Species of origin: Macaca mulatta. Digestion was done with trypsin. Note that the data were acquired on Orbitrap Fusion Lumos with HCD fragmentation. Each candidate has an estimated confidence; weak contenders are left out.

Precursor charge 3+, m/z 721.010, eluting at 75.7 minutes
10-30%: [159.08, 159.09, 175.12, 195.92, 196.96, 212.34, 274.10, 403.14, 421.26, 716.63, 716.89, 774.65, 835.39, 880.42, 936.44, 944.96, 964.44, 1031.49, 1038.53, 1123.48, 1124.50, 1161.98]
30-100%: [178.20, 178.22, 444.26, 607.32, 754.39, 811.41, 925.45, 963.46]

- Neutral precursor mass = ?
  Taking the proton mass 1.00728 off the m/z and then multiplying by 3 gives 2160.008 Da.

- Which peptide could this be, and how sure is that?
  TGDEIRYQC(cam)INGFYPATR
Conf.: very high
Runners-up: none

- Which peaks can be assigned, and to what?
  925.45 → y8+
444.26 → y4+
811.41 → y7+
607.32 → y5+
963.46 → b8+
754.39 → y6+
1123.48 → b9+
1038.53 → y9+
175.12 → y1+
274.10 → b3+
835.39 → b7+
403.14 → b4+
159.08 → b2+

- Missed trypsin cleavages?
  The sequence shows 1: after R6.

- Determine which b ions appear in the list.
  b2, b3, b4, b7, b8 and b9.

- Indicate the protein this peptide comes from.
  Complement factor H (CFH, H9H3P6), residues 286 to 303 (other genes whose proteins hold it: 2).

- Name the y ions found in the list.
  y1, y4, y5, y6, y7, y8 and y9.